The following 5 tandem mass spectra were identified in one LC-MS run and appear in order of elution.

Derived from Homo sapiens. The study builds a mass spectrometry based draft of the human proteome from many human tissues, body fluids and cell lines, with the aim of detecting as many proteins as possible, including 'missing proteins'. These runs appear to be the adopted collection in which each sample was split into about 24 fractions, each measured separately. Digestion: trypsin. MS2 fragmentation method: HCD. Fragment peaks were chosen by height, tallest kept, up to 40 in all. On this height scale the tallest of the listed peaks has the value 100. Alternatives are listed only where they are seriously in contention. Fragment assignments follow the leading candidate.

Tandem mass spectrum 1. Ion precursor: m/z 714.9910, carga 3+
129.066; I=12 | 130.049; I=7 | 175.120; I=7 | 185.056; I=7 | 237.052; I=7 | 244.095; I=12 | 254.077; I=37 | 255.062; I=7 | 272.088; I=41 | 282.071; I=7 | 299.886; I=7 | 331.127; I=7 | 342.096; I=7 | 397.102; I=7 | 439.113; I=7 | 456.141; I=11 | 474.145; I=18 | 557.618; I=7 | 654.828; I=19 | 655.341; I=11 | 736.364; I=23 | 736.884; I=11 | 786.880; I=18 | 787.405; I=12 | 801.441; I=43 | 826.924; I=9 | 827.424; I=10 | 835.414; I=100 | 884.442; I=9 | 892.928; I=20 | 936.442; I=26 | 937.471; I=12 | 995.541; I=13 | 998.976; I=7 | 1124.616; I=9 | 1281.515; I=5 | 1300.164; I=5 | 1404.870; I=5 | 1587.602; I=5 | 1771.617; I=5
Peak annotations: y1+ +R 175.120 | y6+ 801.441 | y11++ 654.828 | y12++ +Y 736.364 | y13++ +T 786.880 | y14++ +P 835.414 | y15++ +D 892.928 | y16++ +S 936.442 | b2+ +[+42.0106]-ND 272.088 | b4+ +SD 474.145 | b2-H2O+ 254.077 | b2-NH3+ 255.062 | b3-NH3+ 342.096 | b4-H2O+ 456.141 | a1+ 129.066 | a2+ 244.095 | a3+ 331.127
Likeliest peptide: [+42.0106]-NDSDPTYGQQGHPNTWKR, good, 90%
Formula: C91H131N29O32 | Monoisotopic mass: 2141.9515 Da | Source protein: Lipoma-preferred partner (LPP, Q93052)

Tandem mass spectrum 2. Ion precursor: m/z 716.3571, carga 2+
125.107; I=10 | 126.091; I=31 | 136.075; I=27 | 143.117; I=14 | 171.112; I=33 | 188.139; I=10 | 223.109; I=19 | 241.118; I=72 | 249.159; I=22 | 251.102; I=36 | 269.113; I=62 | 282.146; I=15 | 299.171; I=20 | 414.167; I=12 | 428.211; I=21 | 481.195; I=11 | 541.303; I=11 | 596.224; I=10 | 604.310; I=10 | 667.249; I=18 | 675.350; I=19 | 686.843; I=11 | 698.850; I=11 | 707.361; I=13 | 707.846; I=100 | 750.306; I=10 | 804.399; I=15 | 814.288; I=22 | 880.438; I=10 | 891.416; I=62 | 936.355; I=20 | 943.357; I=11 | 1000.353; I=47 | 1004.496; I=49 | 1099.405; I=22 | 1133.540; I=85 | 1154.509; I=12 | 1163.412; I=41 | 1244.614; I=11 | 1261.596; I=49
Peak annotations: y5+ 604.310 | y6+ +A 675.350 | y7+ +E 804.399 | y8+ +S 891.416 | y9+ +L 1004.496 | y10+ +E 1133.540 | y11+ +Q 1261.596 | b1+ +[+42.0106]-K 171.112 | b2+ +Q 299.171 | b3+ +E 428.211 | b4+ +L 541.303 | b2-NH3+ 282.146 | a1+ 143.117 | precursor-H2O++ 707.361 | precursor-NH3++ 707.846
Likeliest peptide: [+42.0106]-KQELSEAEQATR, firm, 99%
Formula: C58H98N18O24 | Monoisotopic mass: 1430.7001 Da | Source protein: Complement C3 (C3, P01024)

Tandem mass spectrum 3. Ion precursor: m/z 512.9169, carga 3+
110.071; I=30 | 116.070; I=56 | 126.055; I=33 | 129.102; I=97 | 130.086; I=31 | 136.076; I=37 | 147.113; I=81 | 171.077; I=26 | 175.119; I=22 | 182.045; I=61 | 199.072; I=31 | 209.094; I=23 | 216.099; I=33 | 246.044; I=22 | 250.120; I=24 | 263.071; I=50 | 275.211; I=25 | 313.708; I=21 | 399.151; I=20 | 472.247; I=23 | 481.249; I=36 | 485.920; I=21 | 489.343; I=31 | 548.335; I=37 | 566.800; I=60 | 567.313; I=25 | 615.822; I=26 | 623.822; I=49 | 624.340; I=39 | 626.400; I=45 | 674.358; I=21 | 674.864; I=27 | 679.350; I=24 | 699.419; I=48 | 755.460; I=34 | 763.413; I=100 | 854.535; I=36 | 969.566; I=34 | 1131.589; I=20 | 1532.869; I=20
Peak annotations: y1+ +K 147.113 | y2+ +K 275.211 | y4+ +TI 489.343 | y5+ +H 626.400 | y5++ 313.708 | y6+ +E 755.460 | y9++ +YDV 566.800 | y10++ +N 623.822 | y11++ +T 674.358 | y1-H2O+ 129.102 | y1-NH3+ 130.086 | immonium H 110.071 | immonium Y 136.076 | y11++ isotope 674.864
Likeliest peptide: [+42.0106]-M[+15.9949]TNYDVEHTIKK, firm, 99%
Formula: C66H105N17O23S | Monoisotopic mass: 1535.7290 Da | Source protein: Annexin A6 (ANXA6, P08133)

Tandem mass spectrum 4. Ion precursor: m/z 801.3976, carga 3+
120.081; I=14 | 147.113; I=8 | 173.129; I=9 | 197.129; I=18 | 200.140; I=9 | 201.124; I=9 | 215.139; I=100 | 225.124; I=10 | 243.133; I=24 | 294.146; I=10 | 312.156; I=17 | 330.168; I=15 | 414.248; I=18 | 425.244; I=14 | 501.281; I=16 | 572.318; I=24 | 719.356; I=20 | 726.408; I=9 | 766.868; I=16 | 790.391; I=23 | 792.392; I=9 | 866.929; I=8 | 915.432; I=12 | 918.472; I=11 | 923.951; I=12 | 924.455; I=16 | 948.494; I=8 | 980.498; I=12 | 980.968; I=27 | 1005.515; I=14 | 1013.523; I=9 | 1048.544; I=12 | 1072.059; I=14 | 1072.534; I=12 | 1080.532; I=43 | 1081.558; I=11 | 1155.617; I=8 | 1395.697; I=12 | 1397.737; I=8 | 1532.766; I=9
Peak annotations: y4+ 414.248 | y5+ +S 501.281 | y6+ +A 572.318 | y7+ +M[+15.9949] 719.356 | y8+ +A 790.391 | y20++ 1080.532 | b2+ +EI 243.133 | b3+ +S 330.168 | b2-H2O+ 225.124 | b3-H2O+ 312.156 | b4-H2O+ 425.244 | a2+ 215.139 | IS-CO internal 173.129 | IS internal 201.124 | immonium F 120.081
Likeliest peptide: EISLLNSIHENFSQAM[+15.9949]ASPAAR, good, 90%
Formula: C102H164N30O35S | Monoisotopic mass: 2401.1696 Da | Source protein: Coiled-coil domain-containing protein 93 (CCDC93, Q567U6)

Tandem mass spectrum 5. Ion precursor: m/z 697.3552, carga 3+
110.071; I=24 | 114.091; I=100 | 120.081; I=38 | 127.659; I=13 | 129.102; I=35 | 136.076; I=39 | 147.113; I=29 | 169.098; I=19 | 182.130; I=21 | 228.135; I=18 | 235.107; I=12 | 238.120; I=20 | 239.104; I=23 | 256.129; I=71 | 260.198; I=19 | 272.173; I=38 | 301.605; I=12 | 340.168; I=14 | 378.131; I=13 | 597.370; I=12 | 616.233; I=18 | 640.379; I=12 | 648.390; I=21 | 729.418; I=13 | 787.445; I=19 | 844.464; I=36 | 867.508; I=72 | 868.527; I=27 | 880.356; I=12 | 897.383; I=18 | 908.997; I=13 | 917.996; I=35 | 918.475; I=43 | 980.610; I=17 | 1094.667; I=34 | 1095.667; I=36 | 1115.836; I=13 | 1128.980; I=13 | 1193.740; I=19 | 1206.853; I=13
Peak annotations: y1+ +K 147.113 | y2+ +I 260.198 | y5+ +KDH 640.379 | y8+ +GGL 867.508 | y13++ 729.418 | b2+ +[+42.0106]-VN 256.129 | y1-H2O+ 129.102 | b2-H2O+ 238.120 | b2-NH3+ 239.104 | b5-NH3+ 616.233 | a1+ 114.091 | a2+ 228.135 | FDD internal 378.131 | immonium H 110.071 | immonium F 120.081 | immonium Y 136.076
Likeliest peptide: [+42.0106]-VNFDDYTVNLGGLKDHIK, good, 90%
Formula: C94H144N24O30 | Monoisotopic mass: 2089.0480 Da | Source protein: Glutamine--fructose-6-phosphate aminotransferase [isomerizing] 1 (GFPT1, Q06210)